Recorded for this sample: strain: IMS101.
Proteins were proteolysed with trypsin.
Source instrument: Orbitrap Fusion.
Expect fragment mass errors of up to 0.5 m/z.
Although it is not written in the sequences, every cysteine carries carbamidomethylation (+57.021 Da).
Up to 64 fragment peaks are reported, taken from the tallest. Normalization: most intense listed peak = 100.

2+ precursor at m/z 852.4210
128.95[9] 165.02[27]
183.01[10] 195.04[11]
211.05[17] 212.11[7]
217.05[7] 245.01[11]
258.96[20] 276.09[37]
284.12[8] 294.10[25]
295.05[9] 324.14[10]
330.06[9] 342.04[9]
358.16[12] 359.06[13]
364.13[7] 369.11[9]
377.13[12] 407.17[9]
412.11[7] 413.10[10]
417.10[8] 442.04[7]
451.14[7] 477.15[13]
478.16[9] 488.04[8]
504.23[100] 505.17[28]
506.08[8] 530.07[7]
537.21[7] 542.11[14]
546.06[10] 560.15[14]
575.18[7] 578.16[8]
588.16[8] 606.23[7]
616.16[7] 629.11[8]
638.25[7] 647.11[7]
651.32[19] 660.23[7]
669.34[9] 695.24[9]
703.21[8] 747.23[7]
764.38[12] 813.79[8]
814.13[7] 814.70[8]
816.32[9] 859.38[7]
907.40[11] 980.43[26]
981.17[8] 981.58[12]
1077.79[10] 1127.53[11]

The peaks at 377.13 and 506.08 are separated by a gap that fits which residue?
The gap is 128.95, which matches glutamate (E), residue mass 129.04.

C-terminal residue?
Lysine, written K.

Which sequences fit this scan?
#1 M[Oxidation]QTEAFSELFPLFK	99%

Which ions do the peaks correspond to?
[(294.10, "y2"), (407.17, "y3"), (504.23, "y4"), (651.32, "y5"), (764.38, "y6"), (980.43, "y8"), (1127.53, "y9"), (377.13, "b3"), (506.08, "b4"), (128.95, "y1-H2O"), (258.96, "b2-NH3"), (359.06, "b3-H2O"), (488.04, "b4-H2O"), (560.15, "b5-NH3"), (276.09, "b2 or y2-H2O"), (505.17, "y4 13C")]